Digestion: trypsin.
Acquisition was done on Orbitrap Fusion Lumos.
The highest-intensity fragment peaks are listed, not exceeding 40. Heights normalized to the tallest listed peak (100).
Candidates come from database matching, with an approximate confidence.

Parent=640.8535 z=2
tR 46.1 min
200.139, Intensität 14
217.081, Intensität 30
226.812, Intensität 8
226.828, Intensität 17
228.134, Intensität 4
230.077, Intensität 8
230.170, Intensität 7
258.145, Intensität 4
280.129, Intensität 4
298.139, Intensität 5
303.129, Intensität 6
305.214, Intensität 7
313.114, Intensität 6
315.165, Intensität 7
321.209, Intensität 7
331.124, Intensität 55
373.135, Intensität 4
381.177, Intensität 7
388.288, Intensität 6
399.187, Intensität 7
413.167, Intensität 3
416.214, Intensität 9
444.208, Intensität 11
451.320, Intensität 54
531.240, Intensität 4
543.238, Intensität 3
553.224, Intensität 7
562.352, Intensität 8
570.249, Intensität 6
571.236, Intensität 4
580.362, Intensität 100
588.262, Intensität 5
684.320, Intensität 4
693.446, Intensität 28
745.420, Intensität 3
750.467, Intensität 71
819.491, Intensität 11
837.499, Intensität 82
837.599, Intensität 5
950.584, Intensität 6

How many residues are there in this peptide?
9 residues.

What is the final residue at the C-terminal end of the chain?
Lysine, i.e. K.

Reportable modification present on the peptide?
Yes. Mods: a TMTpro tag on K9.

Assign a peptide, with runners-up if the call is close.
TDNLSGIEK(+304.21) - firm

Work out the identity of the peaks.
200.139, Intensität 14 int. NL-CO
217.081, Intensität 30 b2
226.812, Intensität 8 n/a
226.828, Intensität 17 n/a
228.134, Intensität 4 int. NL
230.077, Intensität 8 int. DN
230.170, Intensität 7 n/a
258.145, Intensität 4 int. LSG
280.129, Intensität 4 n/a
298.139, Intensität 5 n/a
303.129, Intensität 6 a3
305.214, Intensität 7 intact tag
313.114, Intensität 6 b3-H2O
315.165, Intensität 7 int. NLS
321.209, Intensität 7 n/a
331.124, Intensität 55 b3
373.135, Intensität 4 n/a
381.177, Intensität 7 n/a
388.288, Intensität 6 n/a
399.187, Intensität 7 n/a
413.167, Intensität 3 n/a
416.214, Intensität 9 a4
444.208, Intensität 11 b4
451.320, Intensität 54 y1
531.240, Intensität 4 b5
543.238, Intensität 3 n/a
553.224, Intensität 7 n/a
562.352, Intensität 8 y2-H2O
570.249, Intensität 6 b6-H2O
571.236, Intensität 4 b6-NH3
580.362, Intensität 100 y2
588.262, Intensität 5 b6
684.320, Intensität 4 b7-NH3
693.446, Intensität 28 y3
745.420, Intensität 3 n/a
750.467, Intensität 71 y4
819.491, Intensität 11 y5-H2O
837.499, Intensität 82 y5
837.599, Intensität 5 n/a
950.584, Intensität 6 y6

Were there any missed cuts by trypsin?
No site was missed.

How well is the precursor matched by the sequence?
Using the theoretical m/z of 640.8545, one obtains an error of -1.6 ppm.

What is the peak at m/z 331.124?
The peak at m/z 331.124 is assigned to b3, which represents the first 3 residues (TDN), charge 1+.